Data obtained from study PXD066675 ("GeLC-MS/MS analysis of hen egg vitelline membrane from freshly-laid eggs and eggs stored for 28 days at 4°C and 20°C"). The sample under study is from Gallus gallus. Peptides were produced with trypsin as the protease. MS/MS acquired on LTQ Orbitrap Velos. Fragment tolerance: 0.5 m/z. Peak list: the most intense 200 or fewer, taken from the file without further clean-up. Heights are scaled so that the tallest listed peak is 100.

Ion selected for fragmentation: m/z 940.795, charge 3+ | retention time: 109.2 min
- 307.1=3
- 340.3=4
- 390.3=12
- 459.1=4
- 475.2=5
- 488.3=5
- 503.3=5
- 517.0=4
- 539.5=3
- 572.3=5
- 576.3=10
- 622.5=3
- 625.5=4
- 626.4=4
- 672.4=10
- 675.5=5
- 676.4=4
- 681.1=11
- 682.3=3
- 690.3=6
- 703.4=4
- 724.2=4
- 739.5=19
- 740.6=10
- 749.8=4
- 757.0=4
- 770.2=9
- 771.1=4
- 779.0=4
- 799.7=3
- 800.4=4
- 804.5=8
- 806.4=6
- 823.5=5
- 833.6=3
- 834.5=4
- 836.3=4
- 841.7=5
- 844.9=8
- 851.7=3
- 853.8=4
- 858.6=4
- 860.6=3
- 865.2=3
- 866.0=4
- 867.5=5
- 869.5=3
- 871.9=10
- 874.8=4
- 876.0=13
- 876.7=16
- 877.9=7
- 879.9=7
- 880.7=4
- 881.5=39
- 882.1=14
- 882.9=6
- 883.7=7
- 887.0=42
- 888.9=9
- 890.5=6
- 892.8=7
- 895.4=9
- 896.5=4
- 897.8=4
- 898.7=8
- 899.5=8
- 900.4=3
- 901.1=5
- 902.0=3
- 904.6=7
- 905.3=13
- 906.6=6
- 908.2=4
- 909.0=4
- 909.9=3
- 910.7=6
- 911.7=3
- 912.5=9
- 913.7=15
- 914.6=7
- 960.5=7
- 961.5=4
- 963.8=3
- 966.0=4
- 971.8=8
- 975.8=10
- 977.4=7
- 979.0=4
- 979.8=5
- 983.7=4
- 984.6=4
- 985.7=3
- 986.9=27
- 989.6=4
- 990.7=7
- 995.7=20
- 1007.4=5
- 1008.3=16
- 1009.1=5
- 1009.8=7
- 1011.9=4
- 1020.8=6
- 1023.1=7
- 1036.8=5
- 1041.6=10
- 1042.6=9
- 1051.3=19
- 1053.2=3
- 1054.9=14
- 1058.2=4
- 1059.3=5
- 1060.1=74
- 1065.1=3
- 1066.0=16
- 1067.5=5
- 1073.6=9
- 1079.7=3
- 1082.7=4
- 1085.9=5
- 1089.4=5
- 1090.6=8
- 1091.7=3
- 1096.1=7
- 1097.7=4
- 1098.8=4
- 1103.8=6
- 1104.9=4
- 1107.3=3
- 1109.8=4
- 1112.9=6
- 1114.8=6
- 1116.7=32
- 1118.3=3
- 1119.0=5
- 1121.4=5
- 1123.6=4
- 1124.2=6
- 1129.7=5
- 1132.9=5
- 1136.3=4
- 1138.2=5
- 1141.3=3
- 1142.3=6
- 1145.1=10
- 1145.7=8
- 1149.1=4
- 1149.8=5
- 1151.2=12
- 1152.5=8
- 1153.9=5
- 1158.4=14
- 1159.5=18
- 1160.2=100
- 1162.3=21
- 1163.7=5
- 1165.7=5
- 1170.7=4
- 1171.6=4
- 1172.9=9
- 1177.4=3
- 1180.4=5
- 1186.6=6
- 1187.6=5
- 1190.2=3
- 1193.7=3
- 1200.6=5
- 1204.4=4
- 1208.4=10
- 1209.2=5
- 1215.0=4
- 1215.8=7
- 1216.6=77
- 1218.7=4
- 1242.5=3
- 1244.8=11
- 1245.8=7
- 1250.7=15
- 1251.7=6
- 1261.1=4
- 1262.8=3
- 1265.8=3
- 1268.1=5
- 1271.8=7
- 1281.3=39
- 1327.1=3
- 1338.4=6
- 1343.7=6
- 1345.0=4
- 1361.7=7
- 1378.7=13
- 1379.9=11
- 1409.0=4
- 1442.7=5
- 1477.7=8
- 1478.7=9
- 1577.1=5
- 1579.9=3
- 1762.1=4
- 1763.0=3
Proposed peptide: YPEISIEQVGQVVQC(+57.02)DVHYGLVC(+57.02)K
Probability correct: 99%
PTMs: carbamidomethylation on C15 and carbamidomethylation on C23
Calculated monoisotopic mass: 2819.3622 Da
Share of listed intensity explained: 23%
Protein match: VWFD domain-containing protein (MUC5ACL, A0A8V0ZTK4)
Neutral mass: 2819.363 Da
Ion assignments: 1216.6 (y21²⁺), 881.5 (y15²⁺), 1116.7 (b10), 739.5 (y6 or y12²⁺), 876.7 (y7), 1250.7 (y10), 1378.7 (y11), 390.3 (b3), 1379.9 (y11 M+1), 1244.8 (b11), 1041.6 (b18²⁺ or b9-H2O), 576.3 (y5), 672.4 (b12²⁺), 1208.4 (b21²⁺), 975.8 (y8), 1073.6 (y9-NH3), 1478.7 (y12 M+1), 1090.6 (y9), 1477.7 (y12), 877.9 (y7 M+1), 960.5 (b8), 1245.8 (b11 M+1), 1251.7 (y10 M+1), 1343.7 (b12), 503.3 (b4), 961.5 (b8 M+1), 703.4 (b6), 1091.7 (y9 M+1)